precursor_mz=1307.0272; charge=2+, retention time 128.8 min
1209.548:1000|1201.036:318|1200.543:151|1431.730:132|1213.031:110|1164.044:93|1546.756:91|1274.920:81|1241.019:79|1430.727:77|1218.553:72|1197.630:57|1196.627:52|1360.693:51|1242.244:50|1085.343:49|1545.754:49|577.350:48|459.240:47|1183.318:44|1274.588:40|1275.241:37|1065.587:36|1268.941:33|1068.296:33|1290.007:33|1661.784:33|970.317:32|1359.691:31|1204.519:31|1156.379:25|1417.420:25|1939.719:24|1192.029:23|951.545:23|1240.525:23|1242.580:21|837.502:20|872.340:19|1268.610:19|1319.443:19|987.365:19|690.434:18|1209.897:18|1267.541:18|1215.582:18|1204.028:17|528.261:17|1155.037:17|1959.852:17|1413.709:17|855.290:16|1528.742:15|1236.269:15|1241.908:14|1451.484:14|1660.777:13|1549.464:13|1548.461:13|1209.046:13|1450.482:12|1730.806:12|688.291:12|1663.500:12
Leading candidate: (+229.16)-NDS(+79.97)C(+57.02)S(+79.97)DDAYMNNFISNK(+229.16) (0.99)
Mods: a TMT 6/10/11-plex tag on the N-terminus, phosphorylation on S3, carbamidomethylation on C4, phosphorylation on S5 and a TMT 6/10/11-plex tag on K17; Formula: C96[13C]8H161N25[15N]2O43P2S2; Monoisotopic mass: 2612.0367 Da; Explained intensity: 30%; Backbone bonds with an ion: 11 of 16; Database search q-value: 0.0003; Protein's organism: Plasmodium falciparum
Interpreted peaks:
459.240 b2
528.261 b3-H3PO4
577.350 y3
688.291 b4-H3PO4
690.434 y4
837.502 y5
855.290 b5-H3PO4
951.545 y6
970.317 b6-H3PO4
1065.587 y7
1068.296 b6
1085.343 b7-H3PO4
1156.379 b8-H3PO4
1183.318 b7
1196.627 y8
1197.630 y8 M+1
1319.443 b9-H3PO4
1359.691 y9
1360.693 y9 M+1
1413.709 y10-NH3
1417.420 b9
1430.727 y10
1431.730 y10 M+1
1450.482 b10-H3PO4
1451.484 b10-H3PO4 M+1
1545.754 y11
1546.756 y11 M+1
1548.461 b10
1549.464 b10 M+1
1660.777 y12

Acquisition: The sample was sourced from Plasmodium falciparum 3D7. Experimental condition: strain: 3D7 DiCre PP7-HA:loxP; material: schizonts (saponin-lysed parasite pellet); medium: RPMI 1640 with Albumax II in human erythrocytes; extract: SMOAC phosphopeptide enrichment, basic reversed-phase fractionation; tmt channels: vehicle (DMSO) vs rapamycin-induced PP7 disruption, 5 each; fraction: fraction 4. The peptides come from proteins digested with trypsin. MS instrument: Orbitrap Eclipse | fragmentation: CID.